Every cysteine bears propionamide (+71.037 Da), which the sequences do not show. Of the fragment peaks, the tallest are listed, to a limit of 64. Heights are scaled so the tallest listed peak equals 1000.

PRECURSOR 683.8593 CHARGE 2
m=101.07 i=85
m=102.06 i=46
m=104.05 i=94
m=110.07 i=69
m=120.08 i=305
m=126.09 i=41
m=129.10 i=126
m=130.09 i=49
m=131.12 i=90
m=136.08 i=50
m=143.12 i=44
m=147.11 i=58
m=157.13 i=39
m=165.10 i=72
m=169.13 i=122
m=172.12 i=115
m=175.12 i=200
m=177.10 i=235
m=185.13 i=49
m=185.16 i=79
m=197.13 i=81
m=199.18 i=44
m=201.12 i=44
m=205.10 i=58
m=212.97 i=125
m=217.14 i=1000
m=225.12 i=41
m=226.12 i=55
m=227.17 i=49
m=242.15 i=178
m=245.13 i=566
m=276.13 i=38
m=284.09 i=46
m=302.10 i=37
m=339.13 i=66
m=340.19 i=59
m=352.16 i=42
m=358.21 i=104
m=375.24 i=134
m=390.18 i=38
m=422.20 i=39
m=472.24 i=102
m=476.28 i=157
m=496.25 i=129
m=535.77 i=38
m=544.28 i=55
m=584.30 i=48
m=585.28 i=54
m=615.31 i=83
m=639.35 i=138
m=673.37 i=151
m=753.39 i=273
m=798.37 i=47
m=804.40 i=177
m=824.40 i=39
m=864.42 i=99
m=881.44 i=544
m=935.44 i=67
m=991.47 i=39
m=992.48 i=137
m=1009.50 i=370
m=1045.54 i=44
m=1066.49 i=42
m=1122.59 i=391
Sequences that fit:
  MILQQNYTSLR (very strong, 99%)
PTMs: none; Elemental formula: C59H99N17O18S; Mass error: -2.5 ppm; Bonds covered: 8 of 10; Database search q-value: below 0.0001; Source protein: Acyl-coenzyme A synthetase ACSM1, mitochondrial (ACSM1, Q9BEA2); Species: Bos taurus; Order not shown by the fragments: M1-I2, S9-L10
Peak assignments:
217.14 → a2
245.13 → b2
881.44 → y7
1122.59 → y9
1009.50 → y8
753.39 → y6
175.12 → y1
242.15 → internal-LQ
476.28 → y4
639.35 → y5
992.48 → b8
375.24 → y3
496.25 → y8-18(2+)
358.21 → b3
864.42 → y7-17
104.05 → imm(M)
101.07 → imm(Q)
136.08 → imm(Y)
227.17 → internal-IL
199.18 → internal-IL-28
201.12 → internal-SL

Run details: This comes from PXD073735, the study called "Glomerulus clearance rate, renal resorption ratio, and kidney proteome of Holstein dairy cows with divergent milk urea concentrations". The sample was sourced from Bos taurus. Digest: trypsin. Run on Q Exactive HF.